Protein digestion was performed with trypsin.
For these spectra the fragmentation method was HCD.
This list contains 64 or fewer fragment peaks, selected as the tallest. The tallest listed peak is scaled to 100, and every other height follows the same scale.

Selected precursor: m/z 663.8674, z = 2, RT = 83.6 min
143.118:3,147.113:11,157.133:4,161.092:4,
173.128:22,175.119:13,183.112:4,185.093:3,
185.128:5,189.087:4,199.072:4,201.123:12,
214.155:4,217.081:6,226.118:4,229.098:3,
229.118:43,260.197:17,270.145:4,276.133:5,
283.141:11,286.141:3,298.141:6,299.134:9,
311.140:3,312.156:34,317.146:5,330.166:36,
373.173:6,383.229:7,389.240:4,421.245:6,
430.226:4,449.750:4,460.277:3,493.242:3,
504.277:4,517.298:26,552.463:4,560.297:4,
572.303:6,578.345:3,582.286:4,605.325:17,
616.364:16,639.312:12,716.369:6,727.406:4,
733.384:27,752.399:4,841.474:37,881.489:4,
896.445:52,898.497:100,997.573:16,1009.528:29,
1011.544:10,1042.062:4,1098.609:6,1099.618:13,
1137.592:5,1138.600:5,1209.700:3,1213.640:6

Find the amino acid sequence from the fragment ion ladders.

Precursor (2+) at m/z 663.8674: neutral mass 1325.720 Da.

Series: y; read from: C-terminus; start: water plus a proton (19.018):
y1 147.113: +128.095 = K
y2 260.197: +113.084 = L/I
y3 389.240: +129.043 = E
y4 460.277: +71.037 = A
y5 517.298: +57.021 = G
y6 616.364: +99.066 = V
y8 841.474: +225.110 = a gap that fits P + Q (order open)
y9 898.497: +57.023 = G
y10 997.573: +99.076 = V
y11 1098.609: +101.036 = T
y12 1213.640: +115.031 = D
Delta (MH+ - last y): 113.09 = L/I

b-ion ladder, read starting at the N-terminus, from a single proton (1.007):
b2 229.118: +228.111 = a gap that fits D + L/I, or E + V, or M + P (order open)
b3 330.166: +101.048 = T

That gives LDTVG<gap 225.110>VGAELK; these steps do not settle the rest. Each L may be isoleucine.

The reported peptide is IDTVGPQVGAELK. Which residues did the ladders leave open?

- PQ: calculated 225.111, observed 225.110
Total: 1325.719 Da calculated, 1325.720 Da from the precursor.

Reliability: confident
Peak labels: y9 = 898.497, b2 = 229.118, y8 = 841.474, b3 = 330.166, b3-18 = 312.156, y5 = 517.298, y2 = 260.197, y6 = 616.364, y10 = 997.573, a2 = 201.123, y1 = 147.113, internal GPQ = 283.141, y11 = 1098.609, internal DTVG = 373.173, internal DT = 217.081, y12 = 1213.640, y8(2+) = 421.245, y3 = 389.240, internal PQVGAE = 582.286, y7-17 = 727.406, internal PQ = 226.118, internal DT-28 = 189.087, y9(2+) = 449.750, internal DT-18 = 199.072, y4 = 460.277